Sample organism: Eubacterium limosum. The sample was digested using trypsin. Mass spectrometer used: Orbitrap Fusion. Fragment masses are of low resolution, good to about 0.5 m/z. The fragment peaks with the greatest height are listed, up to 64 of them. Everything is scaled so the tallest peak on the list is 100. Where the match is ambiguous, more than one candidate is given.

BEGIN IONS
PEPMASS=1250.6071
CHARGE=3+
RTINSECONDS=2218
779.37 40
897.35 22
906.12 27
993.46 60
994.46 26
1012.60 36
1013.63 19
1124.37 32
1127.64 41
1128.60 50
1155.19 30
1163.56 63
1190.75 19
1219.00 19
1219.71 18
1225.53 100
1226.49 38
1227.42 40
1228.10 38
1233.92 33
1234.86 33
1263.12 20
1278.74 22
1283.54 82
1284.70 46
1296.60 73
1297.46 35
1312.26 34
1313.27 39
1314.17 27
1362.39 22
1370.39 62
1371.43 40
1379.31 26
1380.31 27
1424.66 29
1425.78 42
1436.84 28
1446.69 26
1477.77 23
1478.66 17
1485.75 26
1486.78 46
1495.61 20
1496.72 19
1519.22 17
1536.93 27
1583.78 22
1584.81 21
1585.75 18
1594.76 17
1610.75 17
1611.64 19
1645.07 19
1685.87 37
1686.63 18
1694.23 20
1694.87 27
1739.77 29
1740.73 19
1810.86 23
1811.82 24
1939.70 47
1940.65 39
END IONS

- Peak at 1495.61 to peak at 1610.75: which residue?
  Delta = 115.14; match: aspartate (D) (residue mass 115.03).

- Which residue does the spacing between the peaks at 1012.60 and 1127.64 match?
  The two peaks differ by 115.04; this matches aspartate (D), residue mass 115.03.

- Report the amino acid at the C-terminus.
  Lysine, written K.

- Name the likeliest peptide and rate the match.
  1. RVEDTLNAIDGVSNVQVSLEDAQATMDVTDTVTDK	firm

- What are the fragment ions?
  779.37 is y7 | 993.46 is y9 | 1124.37 is y10 | 1225.53 is y11 | 1296.60 is y12 | 1424.66 is y13 | 1495.61 is y14 | 1610.75 is y15 | 1739.77 is y16 | 1939.70 is y18 | 1190.75 is y22 2+ | 1233.92 is y23 2+ | 1312.26 is y25 2+ | 1519.22 is y29 2+ | 1012.60 is b9 | 1127.64 is b10 | 1583.78 is b15 | 1810.86 is b17 | 906.12 is b17 2+ | 1163.56 is b22 2+ | 1227.42 is b23 2+ | 1263.12 is b24 2+ | 1379.31 is b26 2+ | 1436.84 is b27 2+ | 1536.93 is b29 2+ | 1645.07 is b31 2+ | 1694.23 is b32 2+ | 1283.54 is y24 2+ or b12 | 994.46 is y9 isotope | 1013.63 is b9 isotope | 1226.49 is y11 isotope | 1297.46 is y12 isotope | 1496.72 is y14 isotope | 1584.81 is b15 isotope | 1611.64 is y15 isotope | 1740.73 is y16 isotope | 1811.82 is b17 isotope | 1940.65 is y18 isotope

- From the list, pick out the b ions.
  b9, b10, b15, b17, b22, b23, b24, b26, b27, b29, b31 and b32.

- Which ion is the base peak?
  Peak m/z 1225.53 -> y11: the last 11 residues (TMDVTDTVTDK), charge 1+.

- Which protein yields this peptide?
  Copper-exporting P-type ATPase (PTZ04_07000, A0ABT5UM52), residues 812 to 846; number of other genes with the same peptide: 1.

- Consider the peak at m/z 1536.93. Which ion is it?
  At m/z 1536.93: b29 2+, corresponding to the first 29 residues (RVEDTLNAIDGVSNVQVSLEDAQATMDVT), charge 2+.